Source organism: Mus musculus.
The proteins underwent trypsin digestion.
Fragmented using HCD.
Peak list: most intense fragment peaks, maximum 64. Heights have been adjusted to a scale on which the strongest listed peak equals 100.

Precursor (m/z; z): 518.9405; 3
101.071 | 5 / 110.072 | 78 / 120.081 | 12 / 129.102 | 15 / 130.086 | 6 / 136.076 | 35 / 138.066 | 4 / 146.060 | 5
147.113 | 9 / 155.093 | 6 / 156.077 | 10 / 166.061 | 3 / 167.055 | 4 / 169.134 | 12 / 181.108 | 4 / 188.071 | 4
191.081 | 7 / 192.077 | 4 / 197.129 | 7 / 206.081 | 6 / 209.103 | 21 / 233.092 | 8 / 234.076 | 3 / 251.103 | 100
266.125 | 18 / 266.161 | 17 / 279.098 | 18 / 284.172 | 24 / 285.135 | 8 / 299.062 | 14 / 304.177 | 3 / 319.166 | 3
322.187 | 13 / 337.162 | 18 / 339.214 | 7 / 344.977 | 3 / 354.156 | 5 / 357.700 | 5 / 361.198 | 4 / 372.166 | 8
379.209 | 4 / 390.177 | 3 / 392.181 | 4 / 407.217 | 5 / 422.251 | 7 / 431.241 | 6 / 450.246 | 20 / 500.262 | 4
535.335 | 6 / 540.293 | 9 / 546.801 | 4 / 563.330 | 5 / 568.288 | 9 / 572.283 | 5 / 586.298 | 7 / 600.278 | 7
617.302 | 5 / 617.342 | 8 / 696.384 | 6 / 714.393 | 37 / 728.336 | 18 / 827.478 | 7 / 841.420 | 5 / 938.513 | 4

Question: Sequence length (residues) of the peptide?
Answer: Length: 13 residues.

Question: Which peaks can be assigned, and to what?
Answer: 147.113: y1 +K, 284.172: y2 +H, 431.241: y3 +F, 617.342: y5 +VS, 714.393: y6 +P, 357.700: y6++, 827.478: y7 +I, 546.801: y9++ +HQ, 279.098: b2 +DY, 392.181: b3 +L, 600.278: b5 +AH, 728.336: b6 +Q, 841.420: b7 +I, 129.102: y1-H2O, 130.086: y1-NH3, 266.161: y2-H2O, 500.262: y4-H2O, 696.384: y6-H2O, 938.513: y8-NH3, 251.103: a2, 572.283: a5, 169.134: int PV-CO, 181.108: int AH-CO, 197.129: int PV, 209.103: int AH, 266.125: int HQ, 285.135: int FH, 322.187: int LAH, 337.162: int AHQ, 354.156: int SFH-H2O, 372.166: int SFH, 379.209: int HQI, 450.246: int LAHQ, 568.288: int PVSFH, 101.071: Q immonium, 110.072: H immonium, 120.081: F immonium, 136.076: Y immonium

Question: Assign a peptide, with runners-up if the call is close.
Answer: DYLAHQIPVSFHK
Confidence in the match: 99%